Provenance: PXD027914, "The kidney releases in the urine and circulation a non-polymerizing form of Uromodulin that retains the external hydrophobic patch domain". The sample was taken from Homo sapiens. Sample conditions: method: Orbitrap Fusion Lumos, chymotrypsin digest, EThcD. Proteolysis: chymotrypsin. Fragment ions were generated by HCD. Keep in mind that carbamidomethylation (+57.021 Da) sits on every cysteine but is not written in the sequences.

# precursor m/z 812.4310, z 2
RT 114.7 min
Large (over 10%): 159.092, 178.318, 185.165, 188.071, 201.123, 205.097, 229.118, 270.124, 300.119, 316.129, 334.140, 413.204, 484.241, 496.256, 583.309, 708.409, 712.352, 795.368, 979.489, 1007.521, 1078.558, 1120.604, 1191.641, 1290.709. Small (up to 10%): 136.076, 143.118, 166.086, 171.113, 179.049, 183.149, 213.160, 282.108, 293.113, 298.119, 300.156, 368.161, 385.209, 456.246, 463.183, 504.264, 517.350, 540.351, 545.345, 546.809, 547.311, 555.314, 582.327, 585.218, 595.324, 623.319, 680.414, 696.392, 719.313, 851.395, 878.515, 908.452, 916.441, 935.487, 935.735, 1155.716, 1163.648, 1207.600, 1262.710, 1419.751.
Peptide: LVKGFYPSDIAVEW
Reliability: strong
Other candidates: -
Modified residues: none
Formula: C79H114N16O21
Calculated mass: 1622.8344 Da
Intensity explained: 67%
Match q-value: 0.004
Measured neutral mass: 1622.847 Da
Ion assignments:
* 205.10 = y1
* 334.14 = y2
* 916.44 = y8
* 213.16 = b2
* 545.35 = b5
* 708.41 = b6
* 1007.52 = b9
* 504.26 = b9 2+
* 1120.60 = b10
* 1191.64 = b11
* 1290.71 = b12
* 1419.75 = b13
* 316.13 = y2-H2O
* 185.17 = a2
* 517.35 = a5
* 680.41 = a6
* 1163.65 = a11
* 1262.71 = a12
* 143.12 = int(AV-CO)
* 171.11 = int(AV)
* 201.12 = int(DI-CO)
* 229.12 = int(DI)
* 282.11 = int(PSD-H2O)
* 300.12 = int(PSD)
* 300.16 = int(DIA)
* 368.16 = int(GFY)
* 413.20 = int(PSDI)
* 463.18 = int(YPSD)
* 484.24 = int(PSDIA)
* 496.26 = int(KGFY)
* 583.31 = int(PSDIAV)
* 136.08 = imm. Y
* 159.09 = imm. W